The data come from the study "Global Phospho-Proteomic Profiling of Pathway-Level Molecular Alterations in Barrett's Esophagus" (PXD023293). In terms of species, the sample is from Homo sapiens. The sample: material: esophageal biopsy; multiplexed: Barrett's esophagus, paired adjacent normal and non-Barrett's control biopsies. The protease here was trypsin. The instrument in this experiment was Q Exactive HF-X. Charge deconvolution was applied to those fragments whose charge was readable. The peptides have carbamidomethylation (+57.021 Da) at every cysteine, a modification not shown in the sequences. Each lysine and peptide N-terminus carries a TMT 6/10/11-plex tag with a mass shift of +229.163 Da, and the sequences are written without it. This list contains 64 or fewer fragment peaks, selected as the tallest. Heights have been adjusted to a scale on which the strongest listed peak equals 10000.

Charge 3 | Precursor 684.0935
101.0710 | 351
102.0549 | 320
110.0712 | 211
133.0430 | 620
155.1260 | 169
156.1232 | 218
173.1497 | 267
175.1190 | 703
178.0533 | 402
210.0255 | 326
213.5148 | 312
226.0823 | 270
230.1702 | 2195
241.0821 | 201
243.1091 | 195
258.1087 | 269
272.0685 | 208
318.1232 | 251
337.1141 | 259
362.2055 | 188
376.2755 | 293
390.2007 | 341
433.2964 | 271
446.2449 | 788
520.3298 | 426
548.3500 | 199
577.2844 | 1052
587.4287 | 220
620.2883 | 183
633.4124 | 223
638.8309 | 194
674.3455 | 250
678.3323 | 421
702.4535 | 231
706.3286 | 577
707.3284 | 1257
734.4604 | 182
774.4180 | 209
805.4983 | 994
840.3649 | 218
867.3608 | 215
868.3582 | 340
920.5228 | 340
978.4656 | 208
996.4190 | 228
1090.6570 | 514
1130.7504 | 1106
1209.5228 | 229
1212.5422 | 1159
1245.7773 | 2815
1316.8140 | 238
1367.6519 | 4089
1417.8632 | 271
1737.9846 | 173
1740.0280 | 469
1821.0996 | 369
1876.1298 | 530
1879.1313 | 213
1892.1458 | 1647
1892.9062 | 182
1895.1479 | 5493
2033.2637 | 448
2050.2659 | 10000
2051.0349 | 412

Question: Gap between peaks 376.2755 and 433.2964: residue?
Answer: The difference is 57.0209, which corresponds to glycine (G), residue mass 57.0215.

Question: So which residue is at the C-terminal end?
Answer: Residue: lysine (K).

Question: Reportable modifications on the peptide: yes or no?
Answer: No, there is none to report.

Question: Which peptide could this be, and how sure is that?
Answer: KAKDDATLSGK (near certain, 99%)

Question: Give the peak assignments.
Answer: y1 (376.2755) | y2 (433.2964) | y3 (520.3298) | y4 (633.4124) | y5 (734.4604) | y6 (805.4983) | y7 (920.5228) | b1 (587.4287) | b4 (1130.7504) | b5 (1245.7773) | b6 (1316.8140) | b7 (1417.8632) | prec (2050.2659) | whole tag (230.1702)

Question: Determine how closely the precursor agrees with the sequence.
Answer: m/z calculated: 684.0941. Resulting error: -0.9 ppm.

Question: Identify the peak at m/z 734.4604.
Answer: Identity of m/z 734.4604: y5 - the last 5 residues (TLSGK), charge 1+.

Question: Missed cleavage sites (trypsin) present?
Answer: The sequence shows 2: after K1 and K3.

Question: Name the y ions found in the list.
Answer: y1, y2, y3, y4, y5, y6 and y7.